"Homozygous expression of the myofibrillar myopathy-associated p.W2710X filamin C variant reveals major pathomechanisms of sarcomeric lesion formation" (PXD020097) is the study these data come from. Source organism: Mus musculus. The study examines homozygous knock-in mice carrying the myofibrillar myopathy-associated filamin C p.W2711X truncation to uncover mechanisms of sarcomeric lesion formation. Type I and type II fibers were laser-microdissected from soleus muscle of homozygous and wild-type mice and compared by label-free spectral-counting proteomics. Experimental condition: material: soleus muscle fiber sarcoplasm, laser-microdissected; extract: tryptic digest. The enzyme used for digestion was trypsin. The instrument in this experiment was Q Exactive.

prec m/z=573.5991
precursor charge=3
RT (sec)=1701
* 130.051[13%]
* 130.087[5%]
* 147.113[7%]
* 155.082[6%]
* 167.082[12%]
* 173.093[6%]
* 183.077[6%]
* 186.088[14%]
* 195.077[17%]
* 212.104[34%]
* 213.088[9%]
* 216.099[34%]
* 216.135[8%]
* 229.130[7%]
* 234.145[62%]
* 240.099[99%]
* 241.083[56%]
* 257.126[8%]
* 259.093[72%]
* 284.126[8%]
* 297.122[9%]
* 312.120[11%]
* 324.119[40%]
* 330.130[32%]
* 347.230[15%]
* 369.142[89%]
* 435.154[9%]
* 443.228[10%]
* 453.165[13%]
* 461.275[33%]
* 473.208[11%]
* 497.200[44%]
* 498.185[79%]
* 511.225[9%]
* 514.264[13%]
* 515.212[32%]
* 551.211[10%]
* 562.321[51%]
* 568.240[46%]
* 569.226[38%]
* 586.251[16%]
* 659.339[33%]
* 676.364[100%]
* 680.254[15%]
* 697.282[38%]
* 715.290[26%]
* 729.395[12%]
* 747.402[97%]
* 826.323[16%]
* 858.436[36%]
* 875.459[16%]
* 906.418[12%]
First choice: [Carbamidomethyl]-QAEEAEEQANTNLSK
Confidence: 0.50
Close rivals: none in contention
Measured neutral mass: 1717.775 Da
Peak assignments: 130.09: y1-NH3, 147.11: y1, 186.09: b1, 216.10: internal NT, 216.14: y2-H2O, 229.13: a2, 234.15: y2, 240.10: b2-NH3, 241.08: internal EE-H2O, 257.13: b2, 259.09: internal EE, 312.12: internal AEE-H2O, 330.13: internal AEE, 347.23: y3, 369.14: b3-NH3, 443.23: internal NTNL, 461.28: y4, 497.20: b4-H2O, 498.19: b4-NH3, 515.21: b4, 562.32: y5, 568.24: b5-H2O, 569.23: b5-NH3, 586.25: b5, 659.34: y6-NH3, 676.36: y6, 697.28: b6-H2O, 715.29: b6, 729.40: y7-H2O, 747.40: y7, 826.32: b7-H2O, 858.44: y8-NH3, 875.46: y8